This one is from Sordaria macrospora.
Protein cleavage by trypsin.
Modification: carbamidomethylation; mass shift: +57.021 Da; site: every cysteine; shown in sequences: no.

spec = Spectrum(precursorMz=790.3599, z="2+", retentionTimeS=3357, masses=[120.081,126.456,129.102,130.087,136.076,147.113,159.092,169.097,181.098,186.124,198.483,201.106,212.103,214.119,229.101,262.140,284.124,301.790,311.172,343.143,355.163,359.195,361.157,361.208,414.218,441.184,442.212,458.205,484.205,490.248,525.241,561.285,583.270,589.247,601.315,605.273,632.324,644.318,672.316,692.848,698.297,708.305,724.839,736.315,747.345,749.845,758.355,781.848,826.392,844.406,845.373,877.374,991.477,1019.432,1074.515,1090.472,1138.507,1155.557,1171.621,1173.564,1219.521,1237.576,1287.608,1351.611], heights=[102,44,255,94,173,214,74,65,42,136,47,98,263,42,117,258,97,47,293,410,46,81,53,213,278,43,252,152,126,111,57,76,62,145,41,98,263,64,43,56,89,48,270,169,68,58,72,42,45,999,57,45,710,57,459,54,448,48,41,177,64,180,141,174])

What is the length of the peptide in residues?
14 residues long.

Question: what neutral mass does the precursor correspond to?
Using (m/z − 1.00728) × 2, the mass is 1578.705 Da.

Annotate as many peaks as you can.
* 120.08 = immonium F
* 129.10 = y1-H2O
* 130.09 = y1-NH3
* 147.11 = y1
* 186.12 = internal NV-CO
* 201.11 = a2
* 212.10 = internal PN
* 214.12 = internal NV
* 229.10 = b2
* 262.14 = y2
* 284.12 = internal PDA
* 311.17 = internal PNV
* 343.14 = b3
* 355.16 = internal PDAA
* 361.16 = internal NVM[Oxidation]
* 361.21 = y3
* 414.22 = a4
* 442.21 = b4
* 458.21 = internal PNVM[Oxidation]
* 484.21 = internal PDAAE
* 490.25 = y4
* 561.29 = y5
* 583.27 = internal PDAAEV
* 589.25 = b5
* 605.27 = internal PNVM[Oxidation]F
* 632.32 = y6
* 672.32 = b6-CH4SO
* 724.84 = y13^2
* 736.32 = b6
* 747.35 = y7
* 781.85 = precursor-NH3^2
* 826.39 = y8-H2O
* 844.41 = y8
* 991.48 = y9
* 1019.43 = b9
* 1074.52 = y10-CH4SO
* 1090.47 = b10
* 1138.51 = y10
* 1219.52 = b11
* 1237.58 = y11
* 1351.61 = y12

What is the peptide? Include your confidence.
MPNVM[Oxidation]FPDAAEVDK (firm)

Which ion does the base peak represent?
That peak, m/z 844.406, is y8: the last 8 residues (PDAAEVDK), charge 1+.

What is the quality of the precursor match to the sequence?
The calculated m/z comes out at 790.3602, for an error of -0.4 ppm.

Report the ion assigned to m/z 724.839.
m/z 724.839 is identified as y13^2, representing the last 13 residues (PNVMFPDAAEVDK), charge 2+.

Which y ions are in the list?
y1, y2, y3, y4, y5, y6, y7, y8, y9, y10, y11, y12 and y13.